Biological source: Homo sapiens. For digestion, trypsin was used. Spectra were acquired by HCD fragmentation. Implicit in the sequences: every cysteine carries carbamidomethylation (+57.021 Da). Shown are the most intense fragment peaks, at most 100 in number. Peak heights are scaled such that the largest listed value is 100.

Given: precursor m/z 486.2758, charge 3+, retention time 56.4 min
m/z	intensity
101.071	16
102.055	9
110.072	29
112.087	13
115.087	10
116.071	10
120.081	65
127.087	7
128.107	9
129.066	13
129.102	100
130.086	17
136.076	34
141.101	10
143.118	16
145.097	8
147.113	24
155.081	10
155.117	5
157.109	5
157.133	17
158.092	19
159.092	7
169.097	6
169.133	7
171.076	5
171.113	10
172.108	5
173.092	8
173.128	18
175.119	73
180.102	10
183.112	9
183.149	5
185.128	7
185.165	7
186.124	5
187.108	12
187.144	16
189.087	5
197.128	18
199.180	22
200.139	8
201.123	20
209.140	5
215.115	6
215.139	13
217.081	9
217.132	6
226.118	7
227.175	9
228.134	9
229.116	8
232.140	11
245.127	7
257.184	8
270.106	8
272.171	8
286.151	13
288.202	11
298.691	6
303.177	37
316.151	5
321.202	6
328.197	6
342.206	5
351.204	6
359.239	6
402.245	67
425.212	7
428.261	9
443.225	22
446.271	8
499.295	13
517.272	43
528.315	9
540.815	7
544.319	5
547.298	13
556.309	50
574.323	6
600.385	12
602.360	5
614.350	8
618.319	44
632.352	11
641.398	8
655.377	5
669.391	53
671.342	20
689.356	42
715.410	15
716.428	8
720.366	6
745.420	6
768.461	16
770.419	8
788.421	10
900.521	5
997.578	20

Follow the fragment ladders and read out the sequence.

The uncharged mass of the precursor at m/z 486.2758 (3+) is 1455.806 Da.

The y ions, taken from the C-terminus, build up from water plus a proton (19.018):
y1 175.119: +156.101 = R
y2 232.140: +57.021 = G
y3 303.177: +71.037 = A
y4 402.245: +99.068 = V
y5 517.272: +115.027 = D
y6 618.319: +101.047 = T
y7 689.356: +71.037 = A
y8 788.421: +99.065 = V
From the final y ion to the full peptide (MH+): 668.39 = a gap that this step does not resolve

b series, read from the N-terminus, starting from a proton (1.007):
b ion 129.066: +128.059 = possibly Q, or A + G
b ion 328.197: +199.131 = possibly A + K
b ion 443.225: +115.028 = D
b ion 556.309: +113.084 = L/I
b ion 669.391: +113.082 = L/I
b ion 768.461: +99.070 = V

From these steps alone: (128.059 Da)(199.131 Da)DLLVATDVAGR. Each L may be isoleucine.

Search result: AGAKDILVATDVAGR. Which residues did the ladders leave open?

128.059 Da is AG, whose residues add up to 128.059.
199.131 Da is AK, whose residues add up to 199.132.
Calculated mass 1455.805 Da; observed 1455.806 Da.

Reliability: confident
Marked peaks:
m/z 175.119: y1+
m/z 402.245: y4+
m/z 669.391: b7+
m/z 556.309: b6+
m/z 618.319: y6+
m/z 517.272: y5+
m/z 689.356: y7+
m/z 303.177: y3+
m/z 443.225: b5+
m/z 199.180: IL-CO internal
m/z 201.123: DI-CO internal
m/z 671.342: y7-H2O+
m/z 158.092: y1-NH3+
m/z 143.118: VA-CO internal
m/z 768.461: b8+
m/z 101.071: a2+
m/z 112.087: imm R-NH3
m/z 129.066: b2+
m/z 286.151: y3-NH3+
m/z 232.140: y2+
m/z 788.421: y8+
m/z 171.113: VA internal
m/z 155.081: AT-H2O internal
m/z 217.081: TD internal
m/z 528.315: a6+
m/z 228.134: VAG internal
m/z 227.175: IL internal
m/z 770.419: y8-H2O+
m/z 173.092: AT internal
m/z 200.139: AK internal
m/z 641.398: a7+
m/z 229.116: DI internal
m/z 145.097: AT-CO internal
m/z 425.212: b5-H2O+
m/z 215.115: y2-NH3+
m/z 328.197: b4+
m/z 316.151: TDV internal
m/z 189.087: TD-CO internal
m/z 157.109: y1-H2O+
m/z 172.108: a3+